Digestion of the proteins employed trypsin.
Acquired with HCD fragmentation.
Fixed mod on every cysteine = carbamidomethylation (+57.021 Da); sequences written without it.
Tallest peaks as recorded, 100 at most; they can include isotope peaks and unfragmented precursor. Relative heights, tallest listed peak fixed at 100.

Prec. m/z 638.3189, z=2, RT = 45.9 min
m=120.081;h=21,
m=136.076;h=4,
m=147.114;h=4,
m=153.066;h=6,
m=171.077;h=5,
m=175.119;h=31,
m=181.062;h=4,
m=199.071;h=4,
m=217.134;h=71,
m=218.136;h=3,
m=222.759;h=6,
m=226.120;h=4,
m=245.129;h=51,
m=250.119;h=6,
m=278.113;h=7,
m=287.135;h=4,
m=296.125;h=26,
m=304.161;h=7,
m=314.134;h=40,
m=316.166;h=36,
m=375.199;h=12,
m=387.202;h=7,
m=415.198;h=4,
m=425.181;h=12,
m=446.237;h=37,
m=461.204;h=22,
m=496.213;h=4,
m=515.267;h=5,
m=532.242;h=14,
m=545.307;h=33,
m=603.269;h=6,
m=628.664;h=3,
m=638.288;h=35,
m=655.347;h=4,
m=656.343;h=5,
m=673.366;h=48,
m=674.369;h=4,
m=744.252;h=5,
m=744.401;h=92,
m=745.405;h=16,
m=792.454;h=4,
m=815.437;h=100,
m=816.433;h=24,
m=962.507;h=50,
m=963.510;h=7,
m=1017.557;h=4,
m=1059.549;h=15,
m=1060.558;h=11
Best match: [Formyl]-STPFAAQVAAER
How sure: 85%
PTMs: formylation on the N-terminus; Precursor error: -1.8 ppm; Share of listed intensity explained: 86%; Cleavages seen: 10 of 11
Fragment assignments: 120.081 = immonium F, 175.119 = y1, 199.071 = b2-H2O, 217.134 = int(PF-CO), 218.136 = int(PF-CO) isotope, 245.129 = int(PF), 287.135 = y2-NH3, 296.125 = b3-H2O, 304.161 = y2, 314.134 = b3, 316.166 = int(PFA), 375.199 = y3, 387.202 = int(PFAA), 446.237 = y4, 461.204 = b4, 532.242 = b5, 545.307 = y5, 655.347 = y6-H2O, 656.343 = y6-NH3, 673.366 = y6, 674.369 = y6 isotope, 744.401 = y7, 745.405 = y7 isotope, 815.437 = y8, 816.433 = y8 isotope, 962.507 = y9, 963.510 = y9 isotope, 1059.549 = y10, 1060.558 = y10 isotope